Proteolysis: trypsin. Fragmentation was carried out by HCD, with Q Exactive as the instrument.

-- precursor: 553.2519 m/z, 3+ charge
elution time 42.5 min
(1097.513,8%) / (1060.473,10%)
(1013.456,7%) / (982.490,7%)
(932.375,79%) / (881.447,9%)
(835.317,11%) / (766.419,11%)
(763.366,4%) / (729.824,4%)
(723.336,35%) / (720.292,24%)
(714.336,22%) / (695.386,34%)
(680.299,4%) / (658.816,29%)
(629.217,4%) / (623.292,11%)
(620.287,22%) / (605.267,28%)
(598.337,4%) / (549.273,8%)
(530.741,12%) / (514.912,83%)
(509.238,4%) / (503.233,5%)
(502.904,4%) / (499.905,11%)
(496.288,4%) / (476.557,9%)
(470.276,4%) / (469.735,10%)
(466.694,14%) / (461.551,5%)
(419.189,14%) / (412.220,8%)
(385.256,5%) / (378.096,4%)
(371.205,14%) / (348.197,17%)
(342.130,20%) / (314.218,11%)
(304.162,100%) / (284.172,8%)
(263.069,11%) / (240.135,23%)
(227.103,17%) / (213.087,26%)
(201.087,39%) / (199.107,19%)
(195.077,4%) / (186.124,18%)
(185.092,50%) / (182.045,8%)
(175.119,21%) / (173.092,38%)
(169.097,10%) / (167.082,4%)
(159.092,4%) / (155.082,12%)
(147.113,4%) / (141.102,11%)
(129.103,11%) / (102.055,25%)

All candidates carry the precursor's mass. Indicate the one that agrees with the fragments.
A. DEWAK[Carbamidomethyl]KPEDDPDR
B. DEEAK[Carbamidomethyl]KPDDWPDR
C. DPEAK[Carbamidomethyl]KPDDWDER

Which one? C, DPEAK[Carbamidomethyl]KPDDWDER. Number of matched b and y ions: 1 for A, 1 for B and 18 for C.

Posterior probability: 90%
Fragment ions:
- immonium E, 102.06
- immonium W, 159.09
- EA-CO internal, 173.09
- y1, 175.12
- a2, 185.09
- b2-H2O, 195.08
- PE-CO internal, 199.11
- EA internal, 201.09
- b2, 213.09
- PE internal, 227.10
- y2, 304.16
- K[Carbamidomethyl]K internal, 314.22
- b3, 342.13
- AK[Carbamidomethyl]K internal, 385.26
- b7^2+, 412.22
- y3, 419.19
- y7^2+, 466.69
- b8^2+, 469.74
- y12^3+, 514.91
- y8^2+, 530.74
- y4, 605.27
- b10^2+, 620.29
- y9^2+, 623.29
- PDDWD internal, 629.22
- y10^2+, 658.82
- y11-H2O^2+, 714.34
- y5, 720.29
- y11^2+, 723.34
- y6, 835.32
- y7, 932.38
- y8, 1060.47